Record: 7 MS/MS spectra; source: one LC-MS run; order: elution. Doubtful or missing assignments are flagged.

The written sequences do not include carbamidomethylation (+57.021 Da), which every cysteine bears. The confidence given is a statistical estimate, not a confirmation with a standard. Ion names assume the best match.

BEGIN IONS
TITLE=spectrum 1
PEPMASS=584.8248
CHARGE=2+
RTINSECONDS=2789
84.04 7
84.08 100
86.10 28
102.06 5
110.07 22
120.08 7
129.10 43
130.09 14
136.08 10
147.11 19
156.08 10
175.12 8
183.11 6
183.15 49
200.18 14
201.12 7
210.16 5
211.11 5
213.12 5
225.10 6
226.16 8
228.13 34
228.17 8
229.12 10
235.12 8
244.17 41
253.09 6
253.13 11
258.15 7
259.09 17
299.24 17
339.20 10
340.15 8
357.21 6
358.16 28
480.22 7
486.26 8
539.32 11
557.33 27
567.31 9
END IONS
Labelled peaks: 147.11 y1 +K | 228.13 b2 +LN | 480.22 b4 +DH | 129.10 y1-H2O | 130.09 y1-NH3 | 258.15 y2-H2O | 557.33 y5-H2O | 211.11 b2-NH3 | 84.04 Imm-E-H2O | 84.08 Imm-K-NH3 | 86.10 Imm-L/I | 102.06 Imm-E | 110.07 Imm-H
Possible sequences: {"LNDHIVVTEK isolated at M+1": "moderate"}

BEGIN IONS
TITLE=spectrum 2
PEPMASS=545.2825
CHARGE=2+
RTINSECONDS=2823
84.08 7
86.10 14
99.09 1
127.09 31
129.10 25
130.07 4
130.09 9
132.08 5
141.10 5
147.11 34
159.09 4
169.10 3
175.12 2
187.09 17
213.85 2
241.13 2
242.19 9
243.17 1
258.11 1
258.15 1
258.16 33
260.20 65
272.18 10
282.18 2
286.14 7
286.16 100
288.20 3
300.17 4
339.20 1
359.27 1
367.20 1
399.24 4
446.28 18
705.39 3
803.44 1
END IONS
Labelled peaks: 147.11 y1 +K | 367.20 y3 +GY | 705.39 y6 +PLQ | 169.10 b2 +PA | 129.10 y1-H2O | 130.09 y1-NH3 | 141.10 a2 | 84.08 Imm-K-NH3 | 86.10 Imm-L/I
Possible sequences: {"PASEPLQGYK": "weak"}

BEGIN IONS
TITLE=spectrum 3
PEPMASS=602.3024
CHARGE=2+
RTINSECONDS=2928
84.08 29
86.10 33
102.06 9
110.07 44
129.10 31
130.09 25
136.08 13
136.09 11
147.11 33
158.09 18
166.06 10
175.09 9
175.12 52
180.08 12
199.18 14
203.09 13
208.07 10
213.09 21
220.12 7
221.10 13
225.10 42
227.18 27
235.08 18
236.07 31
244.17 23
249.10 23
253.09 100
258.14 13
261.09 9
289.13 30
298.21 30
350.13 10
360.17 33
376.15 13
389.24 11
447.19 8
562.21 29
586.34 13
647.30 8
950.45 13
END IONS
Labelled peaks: 147.11 y1 +K | 129.10 y1-H2O | 130.09 y1-NH3 | 249.10 b2-NH3 | 84.08 Imm-K-NH3 | 86.10 Imm-L/I | 102.06 Imm-E | 110.07 Imm-H | 136.08 Imm-Y
Possible sequences: {"QHYSVEEAIK": "weak"}

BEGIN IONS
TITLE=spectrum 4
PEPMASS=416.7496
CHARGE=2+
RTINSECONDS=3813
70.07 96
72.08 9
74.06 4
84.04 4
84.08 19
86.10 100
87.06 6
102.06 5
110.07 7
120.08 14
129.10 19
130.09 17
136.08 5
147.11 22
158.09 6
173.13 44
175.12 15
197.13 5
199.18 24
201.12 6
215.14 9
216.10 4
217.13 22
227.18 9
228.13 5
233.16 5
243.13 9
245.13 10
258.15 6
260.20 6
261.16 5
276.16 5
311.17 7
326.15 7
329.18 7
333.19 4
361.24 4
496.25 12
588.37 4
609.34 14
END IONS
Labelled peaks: 147.11 y1 +K | 260.20 y2 +L | 361.24 y3 +T | 588.37 y5 +LN | 245.13 b2 +PF | 129.10 y1-H2O | 130.09 y1-NH3 | 217.13 a2 | 197.13 int TL-H2O | 215.14 int TL | 216.10 int NT | 228.13 int LN | 233.16 int FL-CO | 261.16 int FL | 311.17 int LNT-H2O | 329.18 int LNT | 70.07 Imm-P | 74.06 Imm-T | 84.08 Imm-K-NH3 | 86.10 Imm-L/I | 87.06 Imm-N | 120.08 Imm-F
Possible sequences: {"PFLNTLK": "weak"}

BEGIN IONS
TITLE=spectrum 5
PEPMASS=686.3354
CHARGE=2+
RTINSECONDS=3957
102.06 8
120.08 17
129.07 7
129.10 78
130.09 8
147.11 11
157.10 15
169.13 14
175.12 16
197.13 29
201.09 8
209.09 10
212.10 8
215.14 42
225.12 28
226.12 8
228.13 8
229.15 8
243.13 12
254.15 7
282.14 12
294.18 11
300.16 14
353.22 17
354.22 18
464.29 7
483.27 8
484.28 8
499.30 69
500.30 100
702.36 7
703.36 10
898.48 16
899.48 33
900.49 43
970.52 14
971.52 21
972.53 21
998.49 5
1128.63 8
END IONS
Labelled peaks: 147.11 y1 +K | 294.18 y2 +F | 464.29 y4 +GL | 998.49 y9 | 129.10 y1-H2O | 130.09 y1-NH3 | 226.12 b2-H2O | 102.06 Imm-E | 120.08 Imm-F
Possible sequences: {"DKEGNFSEGLFK isolated at M+1": "strong"}
PTMs: none; Chemical formula: C61H91N15O21; Explained intensity: 20%; Backbone bonds with an ion: 4 of 11

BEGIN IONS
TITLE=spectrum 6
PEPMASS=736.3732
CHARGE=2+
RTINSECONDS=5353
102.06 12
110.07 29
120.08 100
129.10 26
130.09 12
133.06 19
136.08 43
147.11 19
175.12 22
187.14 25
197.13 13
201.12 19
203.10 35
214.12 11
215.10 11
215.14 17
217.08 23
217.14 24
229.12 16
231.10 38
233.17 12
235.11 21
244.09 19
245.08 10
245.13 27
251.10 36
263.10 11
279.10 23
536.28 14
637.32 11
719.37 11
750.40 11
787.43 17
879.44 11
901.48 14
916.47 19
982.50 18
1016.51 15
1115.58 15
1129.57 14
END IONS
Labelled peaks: no assignments
Possible sequences: no confident match

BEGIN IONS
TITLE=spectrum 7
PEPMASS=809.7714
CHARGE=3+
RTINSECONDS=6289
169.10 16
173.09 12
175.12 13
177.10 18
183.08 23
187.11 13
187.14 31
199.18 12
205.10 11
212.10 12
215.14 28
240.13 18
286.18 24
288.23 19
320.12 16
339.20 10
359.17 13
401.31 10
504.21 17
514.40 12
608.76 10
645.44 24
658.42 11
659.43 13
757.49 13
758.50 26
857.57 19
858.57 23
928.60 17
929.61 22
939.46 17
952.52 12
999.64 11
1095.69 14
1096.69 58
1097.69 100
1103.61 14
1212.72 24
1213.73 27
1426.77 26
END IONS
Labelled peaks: 175.12 y1 +R | 952.52 y8 | 1426.77 y12 | 215.14 b2 +TI | 286.18 b3 +A | 187.14 a2
Possible sequences: {"TIAVIPGSFDPITYGHLDIIER": "weak"}

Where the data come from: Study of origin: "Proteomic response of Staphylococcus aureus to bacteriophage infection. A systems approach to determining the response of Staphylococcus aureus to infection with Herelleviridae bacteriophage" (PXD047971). Taxonomy: Staphylococcus aureus. Experimental condition: strain: SA191REV (sequence type 239); material: cells; medium: LB. Enzyme: trypsin. The data come from Q Exactive HF.